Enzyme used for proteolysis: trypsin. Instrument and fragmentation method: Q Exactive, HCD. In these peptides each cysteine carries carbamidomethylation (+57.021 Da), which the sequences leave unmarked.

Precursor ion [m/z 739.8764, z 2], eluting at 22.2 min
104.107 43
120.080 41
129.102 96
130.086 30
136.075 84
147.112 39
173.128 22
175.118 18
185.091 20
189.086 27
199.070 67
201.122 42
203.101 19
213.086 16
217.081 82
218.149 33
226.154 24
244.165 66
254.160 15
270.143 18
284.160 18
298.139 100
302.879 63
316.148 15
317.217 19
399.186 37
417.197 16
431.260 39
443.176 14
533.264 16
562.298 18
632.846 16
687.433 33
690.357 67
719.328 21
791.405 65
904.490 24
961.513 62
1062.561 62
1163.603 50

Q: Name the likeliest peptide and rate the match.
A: DTVTTGLTGAMNVAK, probability 99%

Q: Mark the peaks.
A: [(147.112, "y_1"), (218.149, "y_2"), (317.217, "y_3"), (431.260, "y_4"), (562.298, "y_5"), (690.357, "y_7"), (791.405, "y_8"), (904.490, "y_9"), (961.513, "y_10"), (1062.561, "y_11"), (1163.603, "y_12"), (217.081, "b_2"), (316.148, "b_3"), (417.197, "b_4"), (129.102, "y_1-H2O"), (130.086, "y_1-NH3"), (201.122, "y_2-NH3"), (199.070, "b_2-H2O"), (298.139, "b_3-H2O"), (399.186, "b_4-H2O"), (189.086, "a_2"), (185.091, "int(TT-H2O)"), (203.101, "int(TT)")]

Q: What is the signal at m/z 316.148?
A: That's b_3 at m/z 316.148, in other words the first 3 residues (DTV), charge 1+.

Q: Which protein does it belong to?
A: Perilipin-4 (Plin4, O88492), residues 264 to 278.

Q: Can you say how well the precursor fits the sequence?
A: Using the theoretical m/z of 739.8796, one obtains an error of -4.3 ppm.

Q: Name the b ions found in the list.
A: b2, b3 and b4.